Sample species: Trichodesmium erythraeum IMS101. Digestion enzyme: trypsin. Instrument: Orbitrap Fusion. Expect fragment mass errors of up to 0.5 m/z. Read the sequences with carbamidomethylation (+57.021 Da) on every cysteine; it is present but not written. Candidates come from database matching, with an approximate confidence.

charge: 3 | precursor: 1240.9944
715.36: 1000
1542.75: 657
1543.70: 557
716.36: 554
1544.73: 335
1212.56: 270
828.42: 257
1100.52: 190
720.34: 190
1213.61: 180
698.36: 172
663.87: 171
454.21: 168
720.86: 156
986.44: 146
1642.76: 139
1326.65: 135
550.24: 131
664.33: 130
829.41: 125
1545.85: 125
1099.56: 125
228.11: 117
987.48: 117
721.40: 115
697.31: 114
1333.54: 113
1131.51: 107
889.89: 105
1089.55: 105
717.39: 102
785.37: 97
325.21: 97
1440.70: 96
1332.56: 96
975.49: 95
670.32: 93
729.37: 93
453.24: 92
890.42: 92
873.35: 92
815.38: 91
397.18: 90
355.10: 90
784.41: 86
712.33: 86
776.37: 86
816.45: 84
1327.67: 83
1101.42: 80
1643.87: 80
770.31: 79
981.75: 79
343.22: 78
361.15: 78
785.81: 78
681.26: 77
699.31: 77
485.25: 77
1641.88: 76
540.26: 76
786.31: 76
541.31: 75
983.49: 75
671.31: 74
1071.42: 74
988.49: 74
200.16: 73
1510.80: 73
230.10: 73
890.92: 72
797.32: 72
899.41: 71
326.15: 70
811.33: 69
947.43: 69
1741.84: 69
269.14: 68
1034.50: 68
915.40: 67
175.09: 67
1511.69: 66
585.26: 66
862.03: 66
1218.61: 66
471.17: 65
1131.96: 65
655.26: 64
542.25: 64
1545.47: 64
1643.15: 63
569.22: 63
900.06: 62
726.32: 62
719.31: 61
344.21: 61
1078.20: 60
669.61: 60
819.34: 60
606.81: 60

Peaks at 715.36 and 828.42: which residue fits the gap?
Observed difference: 113.06. Matching residue: leucine or isoleucine (L/I). Residue mass: 113.08.

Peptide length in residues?
Length: 37 residues.

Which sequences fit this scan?
1) LAVGSHYSGNLINLAGATGLAVVPLNENFIPAGESVR: 0.99

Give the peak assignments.
175.09 = y1, 343.22 = y3-H2O, 361.15 = y3, 550.24 = b11 2+, 606.81 = b12 2+, 663.87 = b13 2+, 697.31 = y7-H2O, 698.36 = y7-NH3, 699.31 = y7-NH3 isotope, 715.36 = y7, 716.36 = y7 isotope, 720.34 = b14 2+, 784.41 = b16 2+, 797.32 = b8-H2O, 815.38 = b8, 828.42 = y8, 829.41 = y8 isotope, 889.89 = b19-H2O 2+, 975.49 = y9, 986.44 = b10, 987.48 = b10 isotope, 1089.55 = y10, 1099.56 = b11, 1212.56 = b12, 1213.61 = b12 isotope, 1218.61 = y11, 1326.65 = b13, 1327.67 = b13 isotope, 1332.56 = y12, 1510.80 = b15, 1511.69 = b15 isotope, 1542.75 = y14, 1543.70 = y14 isotope, 1641.88 = y15

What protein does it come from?
Molybdopterin molybdenumtransferase (Tery_0767, Q117Y0), residues 370 to 406.